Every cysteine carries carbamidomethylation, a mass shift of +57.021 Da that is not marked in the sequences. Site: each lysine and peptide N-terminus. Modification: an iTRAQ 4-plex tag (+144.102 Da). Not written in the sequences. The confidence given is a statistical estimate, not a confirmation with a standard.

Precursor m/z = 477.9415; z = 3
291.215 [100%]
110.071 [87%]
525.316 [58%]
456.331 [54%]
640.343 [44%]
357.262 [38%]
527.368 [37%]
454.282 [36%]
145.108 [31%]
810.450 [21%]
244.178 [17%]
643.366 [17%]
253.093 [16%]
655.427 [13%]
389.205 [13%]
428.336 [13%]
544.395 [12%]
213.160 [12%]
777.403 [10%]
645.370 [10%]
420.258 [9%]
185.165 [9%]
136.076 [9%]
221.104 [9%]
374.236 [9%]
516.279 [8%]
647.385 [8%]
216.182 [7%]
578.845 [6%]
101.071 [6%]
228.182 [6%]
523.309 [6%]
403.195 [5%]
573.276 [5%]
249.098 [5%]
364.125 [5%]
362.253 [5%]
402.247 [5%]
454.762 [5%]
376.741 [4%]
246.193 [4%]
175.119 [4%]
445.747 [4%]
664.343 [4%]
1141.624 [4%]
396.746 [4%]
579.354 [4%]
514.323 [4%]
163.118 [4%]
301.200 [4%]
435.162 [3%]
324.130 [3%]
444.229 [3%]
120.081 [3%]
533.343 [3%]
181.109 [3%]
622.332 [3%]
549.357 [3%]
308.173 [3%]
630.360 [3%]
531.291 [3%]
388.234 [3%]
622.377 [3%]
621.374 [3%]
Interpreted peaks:
| m/z | ion |
|---|---|
| 291.215 | y(1) +K |
| 454.282 | y(2) +Y |
| 525.316 | y(3) +A |
| 640.343 | y(4) +D |
| 777.403 | y(5) +H |
| 389.205 | y(5)++ |
| 244.178 | b(1) +V |
| 357.262 | b(2) +L |
| 456.331 | b(3) +V |
| 527.368 | b(4) +A |
| 655.427 | b(5) +Q |
| 396.746 | b(6)++ +H |
| 1141.624 | b(9) +DAY |
| 622.332 | y(4)-H2O |
| 444.229 | y(6)-H2O++ |
| 388.234 | b(6)-NH3++ |
| 445.747 | b(7)-NH3++ |
| 216.182 | a(1) |
| 428.336 | a(3) |
| 185.165 | int LV-CO |
| 213.160 | int LV |
| 253.093 | int HD |
| 324.130 | int HDA |
| 101.071 | imm Q |
| 110.071 | imm H |
| 136.076 | imm Y |
| 145.108 | tag ion |
Peptide: VLVAQHDAYK
Probability correct: 0.90
Molecular formula: C60[13C]6H106N16[15N]2O17 | Monoisotopic mass: 1430.8125 Da | Error: -6.9 ppm | Share of listed intensity explained: 74% | Bond coverage: 9 of 9 | Protein: Electron transfer flavoprotein subunit alpha, mitochondrial (Etfa, Q99LC5) | Position in protein: 76-85 | Species: Mus musculus | Precursor neutral mass: 1430.803 Da

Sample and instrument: This one is from Mus musculus. Experimental condition: material: sperm; itraq mix: Cmtm4 knockout and wild type. Digestion of the proteins employed trypsin. What were the spectra measured on? Q Exactive.